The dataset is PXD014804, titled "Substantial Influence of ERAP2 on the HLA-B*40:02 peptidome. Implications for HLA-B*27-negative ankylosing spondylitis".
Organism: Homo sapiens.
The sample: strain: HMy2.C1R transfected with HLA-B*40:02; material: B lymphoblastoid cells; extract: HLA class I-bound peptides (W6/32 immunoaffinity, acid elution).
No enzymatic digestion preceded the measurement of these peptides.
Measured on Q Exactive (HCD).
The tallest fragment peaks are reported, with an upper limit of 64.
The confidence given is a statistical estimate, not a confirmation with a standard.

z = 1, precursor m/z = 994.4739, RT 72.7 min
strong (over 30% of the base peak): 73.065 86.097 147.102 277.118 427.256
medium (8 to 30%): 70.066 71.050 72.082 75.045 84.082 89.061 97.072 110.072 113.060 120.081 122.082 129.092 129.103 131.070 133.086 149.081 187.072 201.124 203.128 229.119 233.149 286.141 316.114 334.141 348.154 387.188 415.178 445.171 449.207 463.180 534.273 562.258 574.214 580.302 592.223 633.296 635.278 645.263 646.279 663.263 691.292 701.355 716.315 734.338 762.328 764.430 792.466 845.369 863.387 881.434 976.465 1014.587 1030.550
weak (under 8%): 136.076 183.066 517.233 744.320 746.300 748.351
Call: VEGEFEATL (99%)
Theoretical neutral mass: 993.4655 Da | Intensity explained: 39% | Backbone bonds with an ion: 7 of 8 | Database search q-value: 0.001 | Taxon: Homo sapiens | Stretches of unproven order: V1-E2
Peak assignments: 233.15 y(2)+ | 580.30 y(5)+ | 229.12 b(2)+ | 286.14 b(3)+ | 415.18 b(4)+ | 562.26 b(5)+ | 691.29 b(6)+ | 762.33 b(7)+ | 863.39 b(8)+ | 748.35 y(7)-H2O+ | 744.32 b(7)-H2O+ | 845.37 b(8)-H2O+ | 201.12 a(2)+ | 387.19 a(4)+ | 734.34 a(7)+ | 976.47 parent-H2O+ | 316.11 int(EGE) | 334.14 int(GEF) | 348.15 int(FEA) | 463.18 int(EGEF) | 72.08 imm. V | 86.10 imm. L/I | 120.08 imm. F